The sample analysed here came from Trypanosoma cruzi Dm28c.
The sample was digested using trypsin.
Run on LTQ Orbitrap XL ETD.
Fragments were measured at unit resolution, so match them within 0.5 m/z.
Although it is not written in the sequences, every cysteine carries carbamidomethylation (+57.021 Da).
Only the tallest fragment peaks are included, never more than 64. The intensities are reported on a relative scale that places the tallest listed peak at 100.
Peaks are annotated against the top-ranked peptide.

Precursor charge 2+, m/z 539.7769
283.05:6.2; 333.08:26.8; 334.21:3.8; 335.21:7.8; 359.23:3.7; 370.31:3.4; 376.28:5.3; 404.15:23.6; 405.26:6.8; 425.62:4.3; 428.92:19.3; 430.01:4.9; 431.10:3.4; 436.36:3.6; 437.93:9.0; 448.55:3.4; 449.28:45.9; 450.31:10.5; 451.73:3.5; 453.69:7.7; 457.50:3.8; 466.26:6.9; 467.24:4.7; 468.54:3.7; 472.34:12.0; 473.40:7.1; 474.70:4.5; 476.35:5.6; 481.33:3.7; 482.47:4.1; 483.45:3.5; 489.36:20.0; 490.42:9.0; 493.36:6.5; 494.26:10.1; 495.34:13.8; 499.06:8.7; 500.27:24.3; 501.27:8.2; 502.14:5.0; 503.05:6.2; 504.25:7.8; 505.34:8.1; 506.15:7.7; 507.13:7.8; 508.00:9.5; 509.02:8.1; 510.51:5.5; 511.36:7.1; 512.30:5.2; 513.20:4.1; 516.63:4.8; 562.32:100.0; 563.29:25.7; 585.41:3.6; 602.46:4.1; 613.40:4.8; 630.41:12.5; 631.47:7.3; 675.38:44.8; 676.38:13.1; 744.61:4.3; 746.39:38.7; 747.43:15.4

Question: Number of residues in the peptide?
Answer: Peptide length = 9 residues.

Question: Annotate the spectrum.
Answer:
b3	333.08
y2	335.21
b4	404.15
b4 iso1	405.26
y7++	437.93
y3	449.28
y3 iso1	450.31
b5-NH3	500.27
b5-NH3 iso1	501.27
y4	562.32
y4 iso1	563.29
b6-NH3	613.40
b6	630.41
y5	675.38
y5 iso1	676.38
y6	746.39
y6 iso1	747.43

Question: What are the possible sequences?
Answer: FGQAIINCR
Reliability: 0.99

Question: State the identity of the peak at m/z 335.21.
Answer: m/z 335.21 is due to y2, that is, the last 2 residues (CR), charge 1+.

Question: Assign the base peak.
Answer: Assignment for m/z 562.32: y4, i.e. the last 4 residues (INCR), charge 1+.

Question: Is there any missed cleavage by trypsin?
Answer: There are none.